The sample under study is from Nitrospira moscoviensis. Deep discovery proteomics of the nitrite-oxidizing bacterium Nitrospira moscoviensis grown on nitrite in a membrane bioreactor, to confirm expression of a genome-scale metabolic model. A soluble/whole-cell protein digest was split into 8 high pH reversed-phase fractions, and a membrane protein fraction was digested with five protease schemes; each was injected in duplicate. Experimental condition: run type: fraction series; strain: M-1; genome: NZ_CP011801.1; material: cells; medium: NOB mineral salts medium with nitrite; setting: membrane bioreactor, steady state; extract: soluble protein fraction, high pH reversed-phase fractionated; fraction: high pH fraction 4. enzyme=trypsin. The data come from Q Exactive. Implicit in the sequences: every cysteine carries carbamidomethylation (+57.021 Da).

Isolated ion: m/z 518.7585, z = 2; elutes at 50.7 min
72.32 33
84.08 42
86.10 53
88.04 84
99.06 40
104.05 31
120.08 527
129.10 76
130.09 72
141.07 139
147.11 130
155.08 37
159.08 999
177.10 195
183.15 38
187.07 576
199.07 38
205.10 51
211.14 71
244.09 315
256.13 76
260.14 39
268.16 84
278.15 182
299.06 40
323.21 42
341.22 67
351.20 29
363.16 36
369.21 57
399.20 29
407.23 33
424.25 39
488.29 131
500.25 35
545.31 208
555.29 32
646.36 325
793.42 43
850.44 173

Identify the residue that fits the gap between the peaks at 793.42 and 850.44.
The residue matching the gap of 57.02 is glycine (G), residue mass 57.02.

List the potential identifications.
DAGFTGPLMK (0.99)

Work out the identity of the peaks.
84.08 imm K-17; 86.10 imm L/I; 88.04 a1; 104.05 imm M; 120.08 imm F; 129.10 y1-18; 130.09 y1-17; 147.11 y1; 155.08 internal-GP; 159.08 a2; 177.10 internal-GF-28; 183.15 internal-PL-28; 187.07 b2; 205.10 internal-GF; 211.14 internal-PL; 244.09 b3; 256.13 internal-TGP; 260.14 y2-18; 268.16 internal-GPL; 278.15 y2; 369.21 internal-TGPL; 399.20 internal-GPLM; 488.29 y4; 545.31 y5; 646.36 y6; 793.42 y7; 850.44 y8

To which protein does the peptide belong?
ATP-citrate lyase, beta subunit (aclB, A0A0K2G827), residues 157 to 166.

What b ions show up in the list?
b2 and b3.

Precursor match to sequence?
Referenced to the computed m/z of 518.7602, the error is -3.3 ppm.

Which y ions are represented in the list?
y1, y2, y4, y5, y6, y7 and y8.